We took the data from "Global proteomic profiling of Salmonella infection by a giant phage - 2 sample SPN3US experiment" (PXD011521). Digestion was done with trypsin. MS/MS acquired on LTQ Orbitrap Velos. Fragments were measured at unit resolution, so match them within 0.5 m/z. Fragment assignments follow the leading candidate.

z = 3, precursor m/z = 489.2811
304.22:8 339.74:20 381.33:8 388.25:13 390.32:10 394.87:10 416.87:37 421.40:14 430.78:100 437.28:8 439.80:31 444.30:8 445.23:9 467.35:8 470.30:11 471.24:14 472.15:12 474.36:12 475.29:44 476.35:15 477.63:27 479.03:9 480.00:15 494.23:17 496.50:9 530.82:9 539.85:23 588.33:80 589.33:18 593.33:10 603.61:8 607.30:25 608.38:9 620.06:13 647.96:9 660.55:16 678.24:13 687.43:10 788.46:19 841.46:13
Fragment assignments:
y3 388.25
y4 475.29
y5 588.33
y6 687.43
y7 788.46
y7 2+ 394.87
b4 494.23
b5 607.30
b5 2+ 304.22
b6 2+ 339.74
b7 2+ 390.32
b8 2+ 439.80
b9 2+ 496.50
b10 2+ 539.85
b12 2+ 660.55
b7-H2O 2+ 381.33
b10-H2O 2+ 530.82
y4 isotope 476.35
Best hit: HIDQIATVLSQLK - high, 99%
PTMs: none; Precursor error: -5.8 ppm; Share of listed intensity explained: 49%; Bonds covered: 8 of 12; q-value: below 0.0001; Order not shown by the fragments: H1-Q4, Q11-L12